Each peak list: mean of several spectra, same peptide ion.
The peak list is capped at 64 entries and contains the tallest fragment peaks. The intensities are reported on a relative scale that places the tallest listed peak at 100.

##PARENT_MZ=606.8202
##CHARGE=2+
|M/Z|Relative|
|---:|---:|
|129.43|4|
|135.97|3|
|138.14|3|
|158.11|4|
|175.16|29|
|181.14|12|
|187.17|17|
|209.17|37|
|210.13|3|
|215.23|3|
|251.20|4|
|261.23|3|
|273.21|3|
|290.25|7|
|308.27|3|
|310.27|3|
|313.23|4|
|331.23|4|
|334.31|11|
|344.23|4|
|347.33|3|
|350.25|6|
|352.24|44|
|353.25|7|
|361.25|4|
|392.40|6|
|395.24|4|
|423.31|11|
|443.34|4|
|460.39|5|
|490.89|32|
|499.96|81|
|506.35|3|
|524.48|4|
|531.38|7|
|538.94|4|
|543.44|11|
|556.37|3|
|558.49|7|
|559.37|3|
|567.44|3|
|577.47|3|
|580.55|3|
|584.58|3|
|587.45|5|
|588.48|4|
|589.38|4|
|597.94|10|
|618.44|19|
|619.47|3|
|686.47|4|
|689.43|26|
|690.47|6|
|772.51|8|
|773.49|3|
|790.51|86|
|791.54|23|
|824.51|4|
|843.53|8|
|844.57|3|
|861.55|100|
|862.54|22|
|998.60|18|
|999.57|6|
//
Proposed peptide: TLHATASAVADR, probability 99%
Modifications: none | Chemical formula: C50H85N17O18 | Calculated mass: 1211.6258 Da | Bonds covered: 11 of 11
Interpreted peaks: 158.11 y1-NH3, 175.16 y1, 187.17 a2, 215.23 b2, 273.21 y2-NH3, 290.25 y2, 334.31 b3-H2O, 344.23 y3-NH3, 352.24 b3, 353.25 b3 isotope, 361.25 y3, 395.24 a4, 423.31 b4, 443.34 y4-NH3, 460.39 y4, 490.89 y10-H2O²⁺, 499.96 y10²⁺, 506.35 b5-H2O, 524.48 b5, 531.38 y5, 556.37 y11²⁺, 567.44 a6, 577.47 b6-H2O, 597.94 precursor-H2O²⁺, 618.44 y6, 619.47 y6 isotope, 689.43 y7, 690.47 y7 isotope, 772.51 y8-H2O, 790.51 y8, 791.54 y8 isotope, 824.51 a9, 843.53 y9-H2O, 861.55 y9, 862.54 y9 isotope, 998.60 y10, 999.57 y10 isotope

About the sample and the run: The sample was taken from Zea mays. The technique used to fragment the peptides was HCD. Fragment masses are of low resolution, good to about 0.5 m/z.